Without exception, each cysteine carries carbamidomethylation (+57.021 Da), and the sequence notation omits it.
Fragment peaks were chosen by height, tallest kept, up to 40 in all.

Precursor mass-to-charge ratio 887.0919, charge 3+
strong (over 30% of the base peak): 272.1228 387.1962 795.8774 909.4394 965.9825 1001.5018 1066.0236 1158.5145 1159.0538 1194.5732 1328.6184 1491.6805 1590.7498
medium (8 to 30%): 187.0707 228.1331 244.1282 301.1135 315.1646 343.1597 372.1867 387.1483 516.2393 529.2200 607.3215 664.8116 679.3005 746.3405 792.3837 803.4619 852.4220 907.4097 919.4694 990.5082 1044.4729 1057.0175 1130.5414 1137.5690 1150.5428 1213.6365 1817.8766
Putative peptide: GDVAGEEALNIVYGINHDLYEPDR, 0.99
Modifications: none; Calculated mass: 2658.2562 Da; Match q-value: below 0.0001; Neutral mass: 2658.254 Da; Order not shown by the fragments: G1-V3, G14-I15, P22-R24
What each peak is: 387.1962 [y3] | 516.2393 [y4] | 679.3005 [y5] | 792.3837 [y6] | 907.4097 [y7] | 1044.4729 [y8] | 1158.5145 [y9] | 1328.6184 [y11] | 664.8116 [y11²⁺] | 1491.6805 [y12] | 746.3405 [y12²⁺] | 1590.7498 [y13] | 795.8774 [y13²⁺] | 852.4220 [y14²⁺] | 1817.8766 [y15] | 909.4394 [y15²⁺] | 965.9825 [y16²⁺] | 1001.5018 [y17²⁺] | 1066.0236 [y18²⁺] | 1130.5414 [y19²⁺] | 1159.0538 [y20²⁺] | 1194.5732 [y21²⁺] | 272.1228 [b3] | 343.1597 [b4] | 529.2200 [b6] | 1057.0175 [y18-H2O²⁺] | 1150.5428 [y20-NH3²⁺] | 244.1282 [a3] | 315.1646 [a4] | 187.0707 [int GE] | 228.1331 [int LN] | 387.1483 [int AGEE]

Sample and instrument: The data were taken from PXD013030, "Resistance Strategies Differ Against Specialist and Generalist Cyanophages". Experimental condition: organism: Synechococcus; treatment: cyanophage infection. The protease here was trypsin. Precursors were fragmented using HCD; instrument: Q Exactive.